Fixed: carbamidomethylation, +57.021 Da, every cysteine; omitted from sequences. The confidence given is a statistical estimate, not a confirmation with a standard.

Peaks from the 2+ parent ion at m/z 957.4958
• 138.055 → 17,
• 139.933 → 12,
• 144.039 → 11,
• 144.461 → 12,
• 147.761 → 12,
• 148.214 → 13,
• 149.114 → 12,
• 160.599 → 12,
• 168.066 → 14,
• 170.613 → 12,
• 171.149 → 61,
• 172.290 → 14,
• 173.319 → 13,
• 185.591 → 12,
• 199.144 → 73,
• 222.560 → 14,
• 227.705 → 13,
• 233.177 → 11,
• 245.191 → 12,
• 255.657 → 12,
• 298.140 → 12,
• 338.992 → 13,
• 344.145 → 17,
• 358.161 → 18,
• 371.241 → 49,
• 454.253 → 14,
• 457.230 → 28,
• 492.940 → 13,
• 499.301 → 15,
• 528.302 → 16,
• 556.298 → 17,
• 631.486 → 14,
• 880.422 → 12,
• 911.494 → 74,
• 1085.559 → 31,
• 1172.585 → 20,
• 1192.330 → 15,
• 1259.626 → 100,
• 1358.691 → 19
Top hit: VVLDEVSSSSPSEVQPVR, probability 0.90
PTMs: none; Monoisotopic mass: 1912.9742 Da; Bond coverage: 8 of 17; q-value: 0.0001; Observed mass: 1912.977 Da; Order not fixed by the main ion series: L3-E5, P11-V14, P16-R18
Explained peaks: 171.15 is a2+; 199.14 is b2+; 344.15 is int DEV; 358.16 is int LDE; 371.24 is y3+; 457.23 is int VLDE; 499.30 is y4+; 528.30 is a5+; 556.30 is b5+; 911.49 is y8+; 1085.56 is y10+; 1172.59 is y11+; 1259.63 is y12+; 1358.69 is y13+

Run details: Proteolytic enzyme: trypsin. Note that the instrument was Q Exactive.